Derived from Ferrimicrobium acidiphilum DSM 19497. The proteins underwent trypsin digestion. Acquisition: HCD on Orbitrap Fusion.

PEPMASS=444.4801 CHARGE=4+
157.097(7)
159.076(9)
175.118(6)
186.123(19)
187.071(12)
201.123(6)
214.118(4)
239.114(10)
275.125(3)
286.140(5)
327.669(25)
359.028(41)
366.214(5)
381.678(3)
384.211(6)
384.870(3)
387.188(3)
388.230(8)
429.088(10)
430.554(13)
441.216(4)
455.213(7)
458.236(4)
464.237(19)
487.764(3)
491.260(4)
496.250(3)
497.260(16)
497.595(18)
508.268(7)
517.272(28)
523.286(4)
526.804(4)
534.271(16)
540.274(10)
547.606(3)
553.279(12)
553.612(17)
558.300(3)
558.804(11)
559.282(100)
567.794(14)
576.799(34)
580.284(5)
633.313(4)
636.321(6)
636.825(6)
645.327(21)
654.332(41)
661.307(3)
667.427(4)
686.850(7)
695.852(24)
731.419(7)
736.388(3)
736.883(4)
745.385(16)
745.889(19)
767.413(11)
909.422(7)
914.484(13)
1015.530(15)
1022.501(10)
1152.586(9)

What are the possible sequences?
VGEVTHHTFIHENVR (prob. 99%)

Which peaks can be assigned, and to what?
b2 (157.097); internal GE-CO (159.076); y1 (175.118); internal NV-CO (186.123); internal GE (187.071); internal VT (201.123); internal NV (214.118); internal TH (239.114); internal HH (275.125); b3 (286.140); y5++ (327.669); y6++ (384.211); y9+++ (384.870); internal GEVT (387.188); y3 (388.230); y10+++ (430.554); y11+++ (464.237); y12+++ (497.260); y12+++ isotope (497.595); y8++ (508.268); y4 (517.272); b14+++ (534.271); y13+++ (540.274); y14+++ (559.282); y9-H2O++ (567.794); y9++ (576.799); y5-H2O (636.321); y10++ (645.327); y5 (654.332); y11-H2O++ (686.850); y11++ (695.852); y12-H2O++ (736.388); y12-H2O++ isotope (736.883); y12++ (745.385); y12++ isotope (745.889); y6 (767.413); y7 (914.484); y8 (1015.530); y9 (1152.586)